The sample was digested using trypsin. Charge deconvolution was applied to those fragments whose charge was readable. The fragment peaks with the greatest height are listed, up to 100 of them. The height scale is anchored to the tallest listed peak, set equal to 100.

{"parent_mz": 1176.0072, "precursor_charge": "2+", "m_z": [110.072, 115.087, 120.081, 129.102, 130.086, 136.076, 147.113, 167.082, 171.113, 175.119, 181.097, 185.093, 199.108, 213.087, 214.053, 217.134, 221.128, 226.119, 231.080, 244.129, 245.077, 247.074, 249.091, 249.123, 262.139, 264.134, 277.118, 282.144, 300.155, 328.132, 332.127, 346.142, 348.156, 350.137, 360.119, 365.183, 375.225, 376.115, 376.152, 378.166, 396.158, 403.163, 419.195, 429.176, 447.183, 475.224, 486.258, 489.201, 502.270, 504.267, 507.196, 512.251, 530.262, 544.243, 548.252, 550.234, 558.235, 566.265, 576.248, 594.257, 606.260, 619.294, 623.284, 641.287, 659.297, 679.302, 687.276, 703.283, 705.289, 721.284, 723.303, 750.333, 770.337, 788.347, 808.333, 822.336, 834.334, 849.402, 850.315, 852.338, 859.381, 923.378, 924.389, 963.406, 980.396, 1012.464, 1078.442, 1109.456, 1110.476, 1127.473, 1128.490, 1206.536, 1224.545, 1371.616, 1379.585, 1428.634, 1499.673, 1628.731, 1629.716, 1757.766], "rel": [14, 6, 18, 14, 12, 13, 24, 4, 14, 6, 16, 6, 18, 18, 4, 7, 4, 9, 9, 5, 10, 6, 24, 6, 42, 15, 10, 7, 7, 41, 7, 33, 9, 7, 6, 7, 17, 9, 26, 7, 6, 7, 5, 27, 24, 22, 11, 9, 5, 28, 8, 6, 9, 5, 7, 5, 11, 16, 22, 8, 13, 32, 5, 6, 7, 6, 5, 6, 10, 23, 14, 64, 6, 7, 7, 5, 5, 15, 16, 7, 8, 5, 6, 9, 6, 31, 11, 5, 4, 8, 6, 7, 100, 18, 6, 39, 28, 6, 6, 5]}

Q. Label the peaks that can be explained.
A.
ion	m/z
y1 +K	147.11
y2 +D	262.14
y3 +I	375.23
y4 +E	504.27
y5 +D	619.29
y6 +M	750.33
y7 +V	849.40
y8 +Y	1012.46
y11 +FPD	1371.62
y12 +G	1428.63
y13 +A	1499.67
y14 +E	1628.73
y15 +E	1757.77
b2 +PT	199.11
b3 +M[Oxidation]	346.14
b5 +TF	594.26
b6 +E	723.30
b7 +E	852.34
b8 +A	923.38
b9 +G	980.40
b10 +F	1127.47
y1-H2O	129.10
y1-NH3	130.09
y2-H2O	244.13
y4-H2O	486.26
y9-NH3	1110.48
b2-H2O	181.10
b3-CH4SO	282.14
b3-H2O	328.13
b4-H2O	429.18
b5-CH4SO	530.26
b5-H2O	576.25
b6-H2O	705.29
b7-CH4SO	788.35
b7-H2O	834.33
b8-CH4SO	859.38
b10-H2O	1109.46
a2	171.11
a5	566.27
internal PD-CO	185.09
internal PD	213.09
internal TF-CO	221.13
internal TM[Oxidation]-H2O	231.08
internal DE	245.08
internal MD	247.07
internal TM[Oxidation]	249.09
internal TF	249.12
internal FE	277.12
internal TM[Oxidation]T-H2O	332.13
internal TM[Oxidation]T	350.14
internal MDE	376.12
internal PDY	376.15
internal TFE	378.17
internal M[Oxidation]TF	396.16
internal MDEI	489.20
internal PDYVM	606.26
internal PDYVMD	721.28
immonium F	120.08
immonium Y	136.08

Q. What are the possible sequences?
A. PTM[Oxidation]TFEEAGFPDYVMDEIDK, 0.99

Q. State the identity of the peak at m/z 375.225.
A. Peak m/z 375.225 -> y3: the last 3 residues (IDK), charge 1+.